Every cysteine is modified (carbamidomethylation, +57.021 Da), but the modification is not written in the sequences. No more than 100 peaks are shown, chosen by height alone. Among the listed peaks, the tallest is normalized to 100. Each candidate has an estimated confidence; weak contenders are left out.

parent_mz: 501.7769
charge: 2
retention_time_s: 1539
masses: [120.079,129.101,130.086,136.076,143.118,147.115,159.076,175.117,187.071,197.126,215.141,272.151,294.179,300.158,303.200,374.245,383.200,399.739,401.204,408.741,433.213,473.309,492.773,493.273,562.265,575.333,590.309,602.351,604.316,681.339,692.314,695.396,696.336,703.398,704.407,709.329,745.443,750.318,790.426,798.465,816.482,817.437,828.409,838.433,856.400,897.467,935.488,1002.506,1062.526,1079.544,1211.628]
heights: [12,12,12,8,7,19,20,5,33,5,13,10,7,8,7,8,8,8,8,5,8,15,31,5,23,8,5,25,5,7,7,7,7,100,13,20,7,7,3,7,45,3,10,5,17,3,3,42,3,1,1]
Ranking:
- DALTEVAGVK, near certain
Backbone bonds with an ion: 7 of 9 | Protein match: Chloroplast envelope quinone oxidoreductase homolog (LOC101510505, A0A1S2YL16) | Residues: 141-150 | Measured neutral mass: 1001.539 Da | Order not shown by the fragments: D1-A2, G8-V9
Peak identities:
703.40 y_7
816.48 y_8
187.07 b_2
492.77 precursor-H2O++
602.35 y_6
159.08 a_2
147.12 y_1
473.31 y_5
704.41 y_7 M+1
215.14 int LT
129.10 y_1-H2O
130.09 y_1-NH3
374.25 y_4
300.16 b_3
399.74 y_8-H2O++
401.20 b_4
303.20 y_3
798.47 y_8-H2O
838.43 b_9-H2O
408.74 y_8++
493.27 precursor-H2O++ M+1

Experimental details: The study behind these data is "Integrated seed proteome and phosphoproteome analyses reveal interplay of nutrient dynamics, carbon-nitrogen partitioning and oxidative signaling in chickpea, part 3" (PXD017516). Sample source (organism): Cicer arietinum. Phenol extraction with methanolic ammonium acetate precipitation, TFE-based in-solution trypsin digestion, TiO2 phosphopeptide enrichment; LC-MS/MS on TripleTOF 6600. Enzymatic digestion was performed using trypsin. MS/MS acquired on TripleTOF 6600.